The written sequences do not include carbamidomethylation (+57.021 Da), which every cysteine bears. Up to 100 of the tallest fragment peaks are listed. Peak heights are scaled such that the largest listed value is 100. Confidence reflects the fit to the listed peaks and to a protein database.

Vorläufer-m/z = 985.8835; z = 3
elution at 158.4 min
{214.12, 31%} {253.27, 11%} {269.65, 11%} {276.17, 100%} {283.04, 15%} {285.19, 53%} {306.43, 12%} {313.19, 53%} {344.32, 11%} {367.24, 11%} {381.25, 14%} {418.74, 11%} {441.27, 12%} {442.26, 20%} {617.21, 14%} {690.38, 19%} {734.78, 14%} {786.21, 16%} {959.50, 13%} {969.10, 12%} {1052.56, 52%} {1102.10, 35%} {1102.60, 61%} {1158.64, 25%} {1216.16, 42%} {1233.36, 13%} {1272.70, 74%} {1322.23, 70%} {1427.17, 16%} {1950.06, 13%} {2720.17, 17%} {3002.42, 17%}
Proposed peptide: GVGVVLDIVSVTTESLLQALRDVLSDTR (good)
Modifications: none
Calculated mass: 2954.6288 Da
Bonds covered: 10 of 27
Precursor neutral mass: 2954.629 Da
Identified fragments: 214.12 b3; 276.17 y2; 285.19 a4; 313.19 b4; 441.27 int(VLDI); 690.38 y6; 959.50 y17++; 1052.56 y19++; 1102.10 y20++; 1102.60 y20++ iso1; 1158.64 y21++; 1216.16 y22++; 1272.70 y23++; 1322.23 y24++

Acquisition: The sample was obtained from Sparus aurata. Experimental condition: material: liver; trial: overcrowding; time: 54 days. The proteins had been digested by trypsin. Mass spectrometer used: Q Exactive.